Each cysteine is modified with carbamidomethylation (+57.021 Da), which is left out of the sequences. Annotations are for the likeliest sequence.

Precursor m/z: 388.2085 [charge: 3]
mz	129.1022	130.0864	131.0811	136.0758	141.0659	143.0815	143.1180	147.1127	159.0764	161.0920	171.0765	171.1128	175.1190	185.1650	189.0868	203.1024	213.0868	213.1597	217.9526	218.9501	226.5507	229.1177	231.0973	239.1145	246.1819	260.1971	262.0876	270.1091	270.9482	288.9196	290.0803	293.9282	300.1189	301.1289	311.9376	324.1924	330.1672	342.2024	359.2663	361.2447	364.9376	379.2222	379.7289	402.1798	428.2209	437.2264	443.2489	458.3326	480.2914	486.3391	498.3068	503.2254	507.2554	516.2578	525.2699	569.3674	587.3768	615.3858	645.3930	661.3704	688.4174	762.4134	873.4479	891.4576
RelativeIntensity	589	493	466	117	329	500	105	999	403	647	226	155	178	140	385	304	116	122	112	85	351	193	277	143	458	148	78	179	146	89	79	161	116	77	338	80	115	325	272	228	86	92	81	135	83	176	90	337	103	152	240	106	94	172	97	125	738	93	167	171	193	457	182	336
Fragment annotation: 147.11 y1, 129.10 y1-H2O, 130.09 y1-NH3, 762.41 y6, 891.46 y7, 498.31 y4, 361.24 y3, 873.45 y7-H2O, 437.23 y7-H2O²⁺, 516.26 y9-H2O²⁺, 661.37 y5, 171.11 b2, 260.20 y2, 402.18 int(TYH), 136.08 imm(Y), 503.23 int(TYHT), 143.12 a2, 480.29 y4-H2O, 525.27 y9²⁺
Likeliest peptide: LGTETYHTLK, low, 50%; or IGTETYHTLK, low, 50%
I/L variants: identical fragment masses.
Neutral mass: 1161.604 Da

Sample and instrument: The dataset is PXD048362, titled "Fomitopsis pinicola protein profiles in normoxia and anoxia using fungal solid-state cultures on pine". Species sampled: Fomitopsis pinicola. Proteolytic enzyme: trypsin. The spectra were recorded on Orbitrap Exploris 480.